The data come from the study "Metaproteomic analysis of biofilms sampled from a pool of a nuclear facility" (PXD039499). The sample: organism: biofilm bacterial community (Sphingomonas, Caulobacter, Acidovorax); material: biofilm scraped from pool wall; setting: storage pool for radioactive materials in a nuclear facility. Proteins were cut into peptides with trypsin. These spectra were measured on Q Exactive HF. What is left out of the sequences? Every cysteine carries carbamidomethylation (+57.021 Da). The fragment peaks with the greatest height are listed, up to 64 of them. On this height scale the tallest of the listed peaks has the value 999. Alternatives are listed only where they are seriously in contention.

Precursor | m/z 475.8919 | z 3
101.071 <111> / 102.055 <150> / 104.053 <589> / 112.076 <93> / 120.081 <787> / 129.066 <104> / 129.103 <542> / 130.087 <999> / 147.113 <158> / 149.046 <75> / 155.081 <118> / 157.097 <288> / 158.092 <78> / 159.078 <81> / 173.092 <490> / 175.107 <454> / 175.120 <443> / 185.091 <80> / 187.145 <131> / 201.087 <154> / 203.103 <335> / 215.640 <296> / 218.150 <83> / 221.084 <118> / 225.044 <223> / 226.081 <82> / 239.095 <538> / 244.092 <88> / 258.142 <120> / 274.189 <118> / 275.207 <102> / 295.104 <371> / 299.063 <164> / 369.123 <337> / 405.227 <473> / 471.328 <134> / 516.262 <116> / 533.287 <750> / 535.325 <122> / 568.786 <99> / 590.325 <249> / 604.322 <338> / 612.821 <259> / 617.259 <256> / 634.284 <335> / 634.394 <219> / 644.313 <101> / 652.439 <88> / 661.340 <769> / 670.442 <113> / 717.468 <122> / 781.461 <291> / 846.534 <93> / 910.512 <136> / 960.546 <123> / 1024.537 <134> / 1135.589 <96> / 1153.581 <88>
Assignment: DKFENMGAQMVR
Match confidence: high
Modifications: none
Monoisotopic mass: 1424.6541 Da
Intensity explained: 38%
Backbone bonds with an ion: 7 of 11
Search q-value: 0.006
Measured neutral mass: 1424.654 Da
Residues whose order the peaks leave open: D1-N5
Interpreted peaks: 175.120 y1 | 274.189 y2 | 405.227 y3 | 533.287 y4 | 604.322 y5 | 661.340 y6 | 634.284 b5 | 158.092 y1-NH3 | 516.262 y4-NH3 | 644.313 y6-NH3 | 617.259 b5-NH3 | 101.071 imm(Q) | 102.055 imm(E) | 104.053 imm(M) | 120.081 imm(F)